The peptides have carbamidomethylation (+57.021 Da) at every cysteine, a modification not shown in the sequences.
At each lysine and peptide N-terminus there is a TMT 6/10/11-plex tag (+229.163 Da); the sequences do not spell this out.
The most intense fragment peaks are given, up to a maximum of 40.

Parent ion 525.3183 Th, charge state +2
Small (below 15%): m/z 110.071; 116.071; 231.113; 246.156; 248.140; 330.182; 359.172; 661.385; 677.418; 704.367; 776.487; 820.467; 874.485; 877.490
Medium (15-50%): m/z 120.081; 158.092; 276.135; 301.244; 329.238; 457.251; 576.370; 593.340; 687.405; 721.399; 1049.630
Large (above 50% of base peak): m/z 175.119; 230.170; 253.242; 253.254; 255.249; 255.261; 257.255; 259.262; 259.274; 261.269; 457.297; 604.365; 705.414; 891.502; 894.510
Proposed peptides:
#1 VQFTVAR | 99%
Chemical formula: C45[13C]4H81N12[15N]O12
Calculated mass: 1048.6232 Da
Protein: Large subunit ribosomal protein L3e (MGAL_10B086701, A0A8B6D622)
Residues: 264-270
Protein's organism: Mytilus galloprovincialis
Observed mass: 1048.622 Da
Fragment matches:
230.170 tag ion
175.119 y1
457.297 b2
705.414 b4
604.365 b3
329.238 b1
1049.630 p
721.399 y6
301.244 a1
120.081 imm(F)
687.405 b4-H2O
158.092 y1-NH3
593.340 y5
576.370 a3
246.156 y2
677.418 a4
704.367 y6-NH3

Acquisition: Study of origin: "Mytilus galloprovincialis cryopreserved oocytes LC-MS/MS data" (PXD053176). Material from Mytilus galloprovincialis was analysed. Conditions of this sample: material: oocytes; multiplexed conditions: seawater control, DMSO 1.5 M, ethylene glycol 1.5 M, each cryoprotectant with flash freezing or monitored slow freezing; fraction: 6. Digested with trypsin. Measured on LTQ Orbitrap Elite.